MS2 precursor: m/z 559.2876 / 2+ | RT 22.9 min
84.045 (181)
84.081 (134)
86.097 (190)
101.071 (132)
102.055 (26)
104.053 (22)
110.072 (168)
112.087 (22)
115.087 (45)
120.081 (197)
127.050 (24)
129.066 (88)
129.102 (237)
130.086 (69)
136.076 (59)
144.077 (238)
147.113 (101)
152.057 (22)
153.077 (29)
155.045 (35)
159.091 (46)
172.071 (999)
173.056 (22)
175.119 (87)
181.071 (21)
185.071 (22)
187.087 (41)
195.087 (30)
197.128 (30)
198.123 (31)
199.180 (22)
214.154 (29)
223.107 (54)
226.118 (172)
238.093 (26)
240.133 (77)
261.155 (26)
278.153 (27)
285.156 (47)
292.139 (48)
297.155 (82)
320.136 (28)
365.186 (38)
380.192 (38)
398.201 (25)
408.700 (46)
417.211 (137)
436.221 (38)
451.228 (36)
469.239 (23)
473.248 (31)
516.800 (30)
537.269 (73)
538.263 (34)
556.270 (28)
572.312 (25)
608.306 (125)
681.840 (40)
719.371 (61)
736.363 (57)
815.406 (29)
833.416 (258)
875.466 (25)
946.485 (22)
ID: [+43.0058]-QIPQATASMK
Confidence: 99%
Alternative assignments: -
Mods: carbamylation on the N-terminus | Calculated monoisotopic mass: 1116.5597 Da | Precursor error: +0.8 ppm | Cleavages seen: 9 of 9 | From protein: D-3-phosphoglycerate dehydrogenase (PHGDH, O43175) | Location: 120-129 | Species: Homo sapiens | Order not shown by the fragments: none
What each peak is:
84.045 (181) (immonium Q-NH3)
84.081 (134) (immonium K-NH3)
86.097 (190) (immonium L/I)
101.071 (132) (immonium Q)
102.055 (26) (unknown)
104.053 (22) (immonium M)
110.072 (168) (unknown)
112.087 (22) (unknown)
115.087 (45) (unknown)
120.081 (197) (unknown)
127.050 (24) (unknown)
129.066 (88) (unknown)
129.102 (237) (y1-H2O)
130.086 (69) (y1-NH3)
136.076 (59) (unknown)
144.077 (238) (a1)
147.113 (101) (y1)
152.057 (22) (unknown)
153.077 (29) (unknown)
155.045 (35) (unknown)
159.091 (46) (unknown)
172.071 (999) (b1)
173.056 (22) (unknown)
175.119 (87) (unknown)
181.071 (21) (unknown)
185.071 (22) (unknown)
187.087 (41) (unknown)
195.087 (30) (unknown)
197.128 (30) (unknown)
198.123 (31) (internal PQ-CO)
199.180 (22) (unknown)
214.154 (29) (unknown)
223.107 (54) (unknown)
226.118 (172) (internal PQ)
238.093 (26) (unknown)
240.133 (77) (unknown)
261.155 (26) (unknown)
278.153 (27) (y2)
285.156 (47) (b2)
292.139 (48) (unknown)
297.155 (82) (internal PQA)
320.136 (28) (unknown)
365.186 (38) (y3)
380.192 (38) (unknown)
398.201 (25) (internal PQAT)
408.700 (46) (y8-NH3²⁺)
417.211 (137) (y8²⁺)
436.221 (38) (y4)
451.228 (36) (unknown)
469.239 (23) (internal PQATA)
473.248 (31) (unknown)
516.800 (30) (unknown)
537.269 (73) (y5)
538.263 (34) (unknown)
556.270 (28) (internal PQATAS)
572.312 (25) (unknown)
608.306 (125) (y6)
681.840 (40) (unknown)
719.371 (61) (unknown)
736.363 (57) (y7)
815.406 (29) (y8-H2O)
833.416 (258) (y8)
875.466 (25) (unknown)
946.485 (22) (unknown)

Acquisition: The biological material was derived from Homo sapiens. Cleaved with trypsin. Spectra were acquired by HCD fragmentation.